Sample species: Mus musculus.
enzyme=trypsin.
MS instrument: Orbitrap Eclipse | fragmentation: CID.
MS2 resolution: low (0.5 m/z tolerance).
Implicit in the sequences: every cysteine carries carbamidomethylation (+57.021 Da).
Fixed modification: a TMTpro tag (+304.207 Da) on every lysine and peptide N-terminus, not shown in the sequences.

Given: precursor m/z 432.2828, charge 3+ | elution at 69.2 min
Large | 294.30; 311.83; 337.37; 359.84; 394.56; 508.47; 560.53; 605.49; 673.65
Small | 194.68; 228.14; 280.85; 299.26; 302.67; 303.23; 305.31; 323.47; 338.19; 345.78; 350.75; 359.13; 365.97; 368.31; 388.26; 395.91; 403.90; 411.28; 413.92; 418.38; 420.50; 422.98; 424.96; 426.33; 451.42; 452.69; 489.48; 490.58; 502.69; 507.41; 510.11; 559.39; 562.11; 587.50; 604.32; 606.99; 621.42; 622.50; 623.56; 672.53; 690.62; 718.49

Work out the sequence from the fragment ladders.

The precursor is at m/z 432.2828, its charge is 3+, and its neutral mass is 1293.827 Da.

y-ion series, C-terminus onward, starting at 19.018 (water plus a proton):
y1 451.42: +432.40 = K(+304.21)
y2 508.47: +57.05 = G
y3 622.50: +114.03 = N
What is left from the last y ion to MH+: 672.33 = a gap (residues unknown)

b series, reading in from the N-terminus, initial value a proton (1.007):
b1 418.38: +417.37 = L/I with the terminal +304.21
b2 489.48: +71.10 = A
b3 560.53: +71.05 = A
b4 673.65: +113.12 = L/I
Whole peptide (MH+, less water) minus the last b ion: 603.17 = a gap (residues unknown)

The assignment is LAALNGK, and calculation gives its mass as 1293.827 Da. Caveat: nothing in these steps tells L from I.

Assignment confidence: 0.99
Fragment matches: b3 at 560.53, b4^2 at 337.37, y3^2 at 311.83, y2 at 508.47, y3-NH3 at 605.49, b4 at 673.65, b5^2 at 394.56, b6^2 at 422.98, y3 at 622.50, y1 at 451.42, p-H2O^3 at 426.33, b2 at 489.48, y4^2 at 368.31, b3^2 at 280.85, b1 at 418.38, y3+i at 623.56, b2+i at 490.58